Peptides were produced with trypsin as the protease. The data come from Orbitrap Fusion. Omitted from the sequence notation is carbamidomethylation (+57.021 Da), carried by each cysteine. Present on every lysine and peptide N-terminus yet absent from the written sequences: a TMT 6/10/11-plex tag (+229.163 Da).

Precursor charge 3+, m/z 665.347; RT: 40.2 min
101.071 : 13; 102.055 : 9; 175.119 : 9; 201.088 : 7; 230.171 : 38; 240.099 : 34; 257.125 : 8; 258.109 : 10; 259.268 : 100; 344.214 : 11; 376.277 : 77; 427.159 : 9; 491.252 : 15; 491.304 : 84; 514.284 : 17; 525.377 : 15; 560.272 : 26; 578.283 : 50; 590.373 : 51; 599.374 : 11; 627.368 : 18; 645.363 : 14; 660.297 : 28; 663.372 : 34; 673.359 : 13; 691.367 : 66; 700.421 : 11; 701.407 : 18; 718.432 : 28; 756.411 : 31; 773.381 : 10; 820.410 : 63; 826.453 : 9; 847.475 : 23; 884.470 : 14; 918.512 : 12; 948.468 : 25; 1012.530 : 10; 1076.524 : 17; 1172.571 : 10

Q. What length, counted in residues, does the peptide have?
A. 13 residues long.

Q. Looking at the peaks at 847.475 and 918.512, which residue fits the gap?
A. gap=71.037; residue=alanine (A); residue mass=71.037

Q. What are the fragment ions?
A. 101.071 (Imm-Q) | 102.055 (Imm-E) | 201.088 (internal AE) | 230.171 (cleaved tag) | 240.099 (internal EQ-H2O) | 257.125 (internal QQ) | 258.109 (internal EQ) | 344.214 (b_1) | 376.277 (y_1) | 491.252 (b_2) | 491.304 (y_2) | 514.284 (b_3-CH4SO) | 560.272 (b_3-H2O) | 578.283 (b_3) | 590.373 (y_3) | 627.368 (b_4-CH4SO) | 663.372 (a_4) | 673.359 (b_4-H2O) | 691.367 (b_4) | 700.421 (y_4-H2O) | 701.407 (y_4-NH3) | 718.432 (y_4) | 756.411 (b_5-CH4SO) | 820.410 (b_5) | 847.475 (y_5) | 884.470 (b_6-CH4SO) | 918.512 (y_6) | 948.468 (b_6) | 1012.530 (b_7-CH4SO) | 1076.524 (b_7)

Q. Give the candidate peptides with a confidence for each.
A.
1. NM[+15.9949]SIEQQAEQVDK | near certain, 99%

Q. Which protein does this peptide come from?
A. Inosine-5'-monophosphate dehydrogenase (guaB, P21879), residues 75 to 87.